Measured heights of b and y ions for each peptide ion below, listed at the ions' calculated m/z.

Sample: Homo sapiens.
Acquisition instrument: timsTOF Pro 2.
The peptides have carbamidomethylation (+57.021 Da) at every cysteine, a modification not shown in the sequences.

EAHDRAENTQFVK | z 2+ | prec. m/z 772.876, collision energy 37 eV
1299.571(16) b11
1207.607(36) y10
923.397(19) b8
622.356(44) y5
393.250(100) y3

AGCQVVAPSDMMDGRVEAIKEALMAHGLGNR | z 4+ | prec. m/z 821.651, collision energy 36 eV
1251.107(38) y23^2
1168.589(13) y11
1039.547(12) y10
968.509(60) y9
961.523(100) y18^2
855.425(27) y8
740.906(32) y14^2
724.385(11) y7
686.329(49) b7
653.348(53) y6
615.292(13) b6
584.798(43) y11^2
516.289(56) y5
516.224(88) b5
459.267(37) y4
417.155(80) b4
289.096(62) b3

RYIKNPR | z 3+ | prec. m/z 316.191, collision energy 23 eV
627.394(21) y5
561.351(84) b4
514.310(25) y4
433.256(100) b3
386.215(30) y3
320.172(31) b2
272.172(62) y2
175.119(43) y1

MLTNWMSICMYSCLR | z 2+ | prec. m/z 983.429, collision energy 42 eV
1506.636(21) y11
1320.557(31) y10
1268.529(10) b10
1189.516(49) y9
1102.484(100) y8
989.400(43) y7
977.458(35) b8
864.374(33) b7
829.370(29) y6
777.342(12) b6
698.329(12) y5
646.302(44) b5
535.266(58) y4
460.222(43) b4
448.234(22) y3
346.180(27) b3

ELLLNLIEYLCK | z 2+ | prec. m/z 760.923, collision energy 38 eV
1278.713(11) y10
1165.629(30) y9
1101.619(37) b9
1052.544(29) y8
938.502(33) y7
825.417(59) y6
712.333(100) y5
696.429(9) b6
583.345(9) b5
583.291(48) y4
469.302(23) b4
420.228(7) y3
356.218(57) b3
307.143(16) y2
243.134(51) b2